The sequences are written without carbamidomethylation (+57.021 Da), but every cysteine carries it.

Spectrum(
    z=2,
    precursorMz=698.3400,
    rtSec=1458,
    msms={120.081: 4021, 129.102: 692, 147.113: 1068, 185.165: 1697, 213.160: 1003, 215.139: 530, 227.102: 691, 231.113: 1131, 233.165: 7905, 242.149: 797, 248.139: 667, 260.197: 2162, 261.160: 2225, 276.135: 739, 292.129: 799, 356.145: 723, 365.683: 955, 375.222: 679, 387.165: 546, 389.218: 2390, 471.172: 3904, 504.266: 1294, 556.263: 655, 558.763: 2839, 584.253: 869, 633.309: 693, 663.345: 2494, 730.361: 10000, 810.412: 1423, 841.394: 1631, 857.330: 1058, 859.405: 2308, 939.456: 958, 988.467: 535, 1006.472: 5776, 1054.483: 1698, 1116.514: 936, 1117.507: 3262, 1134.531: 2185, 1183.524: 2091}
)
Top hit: FIQFEPEEDIK picked at isotope +1
Estimated confidence: 0.90
Other possibilities: none
Formula: C65H95N13O21
Theoretical neutral mass: 1393.6765 Da
Explained intensity: 79%
Protein: Ufm1-specific protease 2 (UFSP2, Q9NUQ7)
Residues: 87-97
Observed mass: 1394.665 Da (M+1 peak)
Residues whose order the peaks leave open: F1-I2
Interpreted peaks:
120.08	immonium F
129.10	y1-H2O
147.11	y1
227.10	internal EP
233.17	a2
242.15	internal IQ
248.14	internal QF-CO
260.20	y2
261.16	b2
276.14	internal QF
356.15	internal EPE
365.68	y6++
375.22	y3
389.22	b3
471.17	internal PEED
504.27	y4
558.76	y9-H2O++
584.25	internal PEEDI
633.31	y5
730.36	y6
841.39	y7-H2O
859.41	y7
988.47	y8-H2O
1006.47	y8
1116.51	y9-H2O
1117.51	y9-NH3
1134.53	y9

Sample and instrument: Organism: Homo sapiens. Conditions of this sample: run type: fraction series; strain: HEK293; material: cells; fraction: 05. The digestion used trypsin. How were the ions fragmented? By HCD.